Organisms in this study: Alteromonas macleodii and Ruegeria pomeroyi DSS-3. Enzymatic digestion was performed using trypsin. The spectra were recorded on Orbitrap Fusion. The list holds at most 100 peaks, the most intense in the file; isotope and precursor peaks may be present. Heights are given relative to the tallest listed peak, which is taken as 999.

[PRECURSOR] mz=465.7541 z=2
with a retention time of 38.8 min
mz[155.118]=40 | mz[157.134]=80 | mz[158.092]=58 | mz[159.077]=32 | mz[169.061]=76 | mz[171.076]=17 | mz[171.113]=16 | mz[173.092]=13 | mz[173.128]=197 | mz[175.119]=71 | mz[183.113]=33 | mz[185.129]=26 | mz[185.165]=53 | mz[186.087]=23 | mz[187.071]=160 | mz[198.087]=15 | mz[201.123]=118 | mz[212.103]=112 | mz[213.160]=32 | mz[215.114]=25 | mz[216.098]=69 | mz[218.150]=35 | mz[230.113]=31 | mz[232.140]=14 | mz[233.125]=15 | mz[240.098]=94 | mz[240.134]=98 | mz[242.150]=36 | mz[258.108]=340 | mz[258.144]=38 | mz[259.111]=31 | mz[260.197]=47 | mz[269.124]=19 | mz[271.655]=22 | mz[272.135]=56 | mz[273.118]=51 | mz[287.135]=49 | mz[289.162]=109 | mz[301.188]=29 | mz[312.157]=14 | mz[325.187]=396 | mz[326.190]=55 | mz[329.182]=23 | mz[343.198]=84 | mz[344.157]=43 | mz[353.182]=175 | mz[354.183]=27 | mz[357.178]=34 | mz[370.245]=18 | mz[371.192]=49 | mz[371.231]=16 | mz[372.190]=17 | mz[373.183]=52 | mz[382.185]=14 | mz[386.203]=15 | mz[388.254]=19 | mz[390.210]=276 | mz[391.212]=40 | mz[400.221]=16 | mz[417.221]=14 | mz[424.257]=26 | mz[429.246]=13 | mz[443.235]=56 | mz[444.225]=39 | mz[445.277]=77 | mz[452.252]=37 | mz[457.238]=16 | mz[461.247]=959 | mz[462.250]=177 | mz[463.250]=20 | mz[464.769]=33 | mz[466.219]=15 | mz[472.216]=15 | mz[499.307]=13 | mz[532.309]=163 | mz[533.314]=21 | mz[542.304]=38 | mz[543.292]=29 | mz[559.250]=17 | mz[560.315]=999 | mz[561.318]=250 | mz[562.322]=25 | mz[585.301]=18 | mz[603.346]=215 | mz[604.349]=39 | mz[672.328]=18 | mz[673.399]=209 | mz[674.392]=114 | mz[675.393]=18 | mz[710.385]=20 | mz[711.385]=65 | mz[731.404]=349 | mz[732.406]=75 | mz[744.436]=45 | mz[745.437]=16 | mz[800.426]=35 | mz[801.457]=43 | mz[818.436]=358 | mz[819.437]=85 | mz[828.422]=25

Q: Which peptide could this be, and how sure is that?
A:
1) EGAIVATGGR: 0.99

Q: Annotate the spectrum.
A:
- 560.315: y6
- 461.247: y5
- 258.108: b3
- 390.210: y4
- 561.318: y6+i
- 673.399: y7
- 462.250: y5+i
- 353.182: b4-H2O
- 187.071: b2
- 289.162: y3
- 240.098: b3-H2O
- 343.198: a4
- 157.134: int(AI-CO)
- 169.061: b2-H2O
- 175.119: y1
- 216.098: int(TGG)
- 158.092: y1-NH3
- 443.235: y5-H2O
- 272.135: y3-NH3
- 185.165: int(IV-CO)
- 373.183: y4-NH3
- 371.192: b4
- 287.135: int(ATGG)
- 744.436: y8
- 801.457: y9
- 391.212: y4+i
- 444.225: y5-NH3
- 542.304: y6-H2O
- 452.252: b5-H2O
- 242.150: int(GAI)
- 159.077: a2
- 213.160: int(IV)
- 259.111: b3+i
- 230.113: a3
- 543.292: y6-NH3
- 354.183: b4-H2O+i
- 185.129: int(AI)
- 562.322: y6+2i
- 215.114: y2-NH3
- 271.655: y6-H2O²⁺
- 463.250: y5+2i
- 171.113: int(VA)
- 457.238: precursor-NH3²⁺
- 745.437: y8+i
- 198.087: int(TGG-H2O)
- 232.140: y2
- 173.092: int(AT)
Apparently also in the isolation window: LSGAASGQLK, 2+, precursor 466.26. Ions: b2 201.123, b3 258.144, y2 260.197, b4 329.182, y3 388.254, b5 400.221, y4 445.277, y5 532.309, y6 603.346, b8 672.328, y8 731.404, y9 818.436